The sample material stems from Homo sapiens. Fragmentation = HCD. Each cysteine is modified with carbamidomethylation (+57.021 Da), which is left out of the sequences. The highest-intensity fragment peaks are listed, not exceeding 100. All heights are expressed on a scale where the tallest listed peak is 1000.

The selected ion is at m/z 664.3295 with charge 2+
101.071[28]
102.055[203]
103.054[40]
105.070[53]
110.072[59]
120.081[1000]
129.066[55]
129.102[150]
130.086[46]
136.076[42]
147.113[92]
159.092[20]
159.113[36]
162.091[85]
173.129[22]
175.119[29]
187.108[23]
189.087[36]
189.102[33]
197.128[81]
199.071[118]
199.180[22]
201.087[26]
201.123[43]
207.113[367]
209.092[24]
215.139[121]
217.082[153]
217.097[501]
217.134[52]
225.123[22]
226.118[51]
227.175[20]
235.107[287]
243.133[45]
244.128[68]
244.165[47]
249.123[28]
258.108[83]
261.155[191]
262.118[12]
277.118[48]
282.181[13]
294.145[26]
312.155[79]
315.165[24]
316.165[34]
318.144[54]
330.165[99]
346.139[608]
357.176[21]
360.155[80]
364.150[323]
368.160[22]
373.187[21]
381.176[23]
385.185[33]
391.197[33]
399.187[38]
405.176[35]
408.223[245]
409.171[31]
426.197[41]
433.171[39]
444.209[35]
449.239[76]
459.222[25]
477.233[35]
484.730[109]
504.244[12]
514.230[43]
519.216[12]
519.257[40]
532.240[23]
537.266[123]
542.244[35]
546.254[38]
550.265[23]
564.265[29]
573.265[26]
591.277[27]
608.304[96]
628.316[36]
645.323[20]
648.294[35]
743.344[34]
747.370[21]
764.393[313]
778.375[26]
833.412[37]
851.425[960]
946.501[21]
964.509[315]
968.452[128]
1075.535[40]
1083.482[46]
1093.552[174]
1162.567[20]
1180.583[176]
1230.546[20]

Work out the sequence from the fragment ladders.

Precursor: m/z 664.3295; charge: 2+; neutral mass: 1326.644 Da.

Take water plus a proton (19.018) as the start and read the y series from the C-terminus:
y1 147.113: +128.095 = K
y2 261.155: +114.042 = N
y3 408.223: +147.068 = F
y4 537.266: +129.043 = E
y5 608.304: +71.038 = A
y ion 764.393: +156.089 = a gap that could be R, or G + V
y ion 851.425: +87.032 = S
y ion 964.509: +113.084 = L/I
y ion 1093.552: +129.043 = E
y ion 1180.583: +87.031 = S
Final y -> MH+: 147.07 = F

Reading the b ions from the N-terminus, with a proton (1.007) as the start:
b2 235.107: +234.100 = a gap that could be A + Y, or F + S, or H + P
b3 364.150: +129.043 = E
b4 477.233: +113.083 = L/I
b5 564.265: +87.032 = S

These singly charged ions give only part of the sequence: FSELS<156.089>AEFNK. L is written for L/I.

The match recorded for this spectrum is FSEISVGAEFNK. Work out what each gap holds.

Gap 156.089 -> VG (156.090)
Its calculated mass is 1326.646 Da, and the precursor gives 1326.644.

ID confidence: 99%
Matched peaks:
immonium F 120.081
y8 851.425
b3-H2O 346.139
b2-H2O 217.097
a2 207.113
b3 364.150
y9 964.509
y7 764.393
b2 235.107
y3 408.223
immonium E 102.055
y2 261.155
y11 1180.583
y10 1093.552
int SE 217.082
y1-H2O 129.102
y4 537.266
int EI-CO 215.139
int SE-H2O 199.071
int SEI 330.165
y5 608.304
y1 147.113
int GAE 258.108
int SEI-H2O 312.155
a4 449.239
y2-NH3 244.128
int GA 129.066
int EF 277.118
y1-NH3 130.086
int EI 243.133
int IS 201.123
y4-H2O 519.257
y10-H2O 1075.535
b5-H2O 546.254
y8-H2O 833.412
int SV-CO 159.113
int SE-CO 189.087
b4 477.233
y6-NH3 648.294
int GAEF 405.176
y3-NH3 391.197
b5 564.265
int GA-CO 101.071
int EF-CO 249.123
y5-NH3 591.277
int AE 201.087
b4-H2O 459.222
int SVGA 315.165
int SV 187.108
int IS-CO 173.129
int EI-H2O 225.123
y7-NH3 747.370
int VGAE 357.176
y9-H2O 946.501
y11-H2O 1162.567
b6-H2O 645.323
int FN 262.118